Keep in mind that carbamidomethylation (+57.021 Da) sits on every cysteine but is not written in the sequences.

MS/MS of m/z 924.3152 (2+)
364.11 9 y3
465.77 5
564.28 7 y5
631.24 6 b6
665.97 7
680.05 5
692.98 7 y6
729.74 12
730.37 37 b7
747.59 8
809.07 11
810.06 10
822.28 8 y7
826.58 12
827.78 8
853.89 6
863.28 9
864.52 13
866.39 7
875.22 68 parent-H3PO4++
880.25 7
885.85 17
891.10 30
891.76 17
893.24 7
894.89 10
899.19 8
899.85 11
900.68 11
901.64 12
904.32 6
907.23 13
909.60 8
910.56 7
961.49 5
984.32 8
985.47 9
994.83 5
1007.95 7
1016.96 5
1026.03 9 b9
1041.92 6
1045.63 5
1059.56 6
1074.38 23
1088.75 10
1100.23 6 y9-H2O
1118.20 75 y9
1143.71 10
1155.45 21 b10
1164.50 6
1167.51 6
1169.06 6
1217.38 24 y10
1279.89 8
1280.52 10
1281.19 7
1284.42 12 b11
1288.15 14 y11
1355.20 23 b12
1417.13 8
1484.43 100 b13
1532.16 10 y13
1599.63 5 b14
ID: SEVDEAVS[Phospho]EEEAEDDD
ID confidence: confident, 99%
Not ruled out: n/a
Mods: phosphorylation on S8
Formula: C68H103N16O42P
Precursor mass error: +0.3 ppm
Matched intensity: 51%
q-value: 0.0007
Measured neutral mass: 1846.616 Da

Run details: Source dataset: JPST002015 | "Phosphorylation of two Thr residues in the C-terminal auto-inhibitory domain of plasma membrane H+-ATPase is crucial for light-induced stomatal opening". The sample comes from Arabidopsis thaliana. Proteolysis was carried out with trypsin. Which instrument? LTQ Orbitrap. Expect fragment mass errors of up to 0.5 m/z.